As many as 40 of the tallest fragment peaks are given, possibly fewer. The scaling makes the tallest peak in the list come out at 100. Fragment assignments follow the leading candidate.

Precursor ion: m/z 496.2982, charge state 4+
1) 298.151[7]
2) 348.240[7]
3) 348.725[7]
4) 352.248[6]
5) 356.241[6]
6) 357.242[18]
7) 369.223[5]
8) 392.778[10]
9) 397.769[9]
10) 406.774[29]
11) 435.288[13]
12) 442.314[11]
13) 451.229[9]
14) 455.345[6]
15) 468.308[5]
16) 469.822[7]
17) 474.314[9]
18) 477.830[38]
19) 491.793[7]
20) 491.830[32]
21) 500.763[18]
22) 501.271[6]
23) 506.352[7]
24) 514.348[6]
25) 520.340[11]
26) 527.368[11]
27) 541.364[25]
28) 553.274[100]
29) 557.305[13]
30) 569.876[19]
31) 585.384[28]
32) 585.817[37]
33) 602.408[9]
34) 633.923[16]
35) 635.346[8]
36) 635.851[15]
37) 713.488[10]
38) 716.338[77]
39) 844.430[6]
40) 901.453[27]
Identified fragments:
- y5, 553.274
- y6 +Y, 716.338
- y7 +K, 844.430
- y8 +G, 901.453
- y8++, 451.229
- y9++ +V, 500.763
- y10++ +I, 557.305
- y11++ +G, 585.817
- y12++ +V, 635.346
- b3 +AKR, 356.241
- b5 +TK, 585.384
- b6++ +K, 357.242
- b7++ +V, 406.774
- b8++ +G, 435.288
- b9++ +I, 491.830
- b10++ +V, 541.364
- b11++ +G, 569.876
- b12++ +K, 633.923
- b6-H2O++, 348.240
- b6-NH3++, 348.725
- b7-H2O++, 397.769
- p-H2O++++, 491.793
- KRTK internal, 514.348
Best candidate: AKRTKKVGIVGKYGTRYG
Est. probability: 0.99
Modified residues: none; Formula: C89H152N28O23; Intensity explained: 75%; Bond coverage: 10 of 17; From protein: Large ribosomal subunit protein eL43 (Rpl37a, P61514); Organism: Mus musculus; Measured neutral mass: 1981.164 Da; Residues whose order the peaks leave open: A1-R3, T4-K5, G14-G18

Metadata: The material is from Mus musculus. Endogenous peptide extraction from mouse plasma (6 µL equivalent) and organs (400 µg equivalent); timsTOF HT LC-MS with DDA and DIA acquisition; some liver DDA runs compare precursor charge ranges 1-5 and 2-5. Conditions of this sample: material: kidney; extract: endogenous peptide extract. Which protease was used? None; the peptides were measured undigested. The instrument used was timsTOF HT.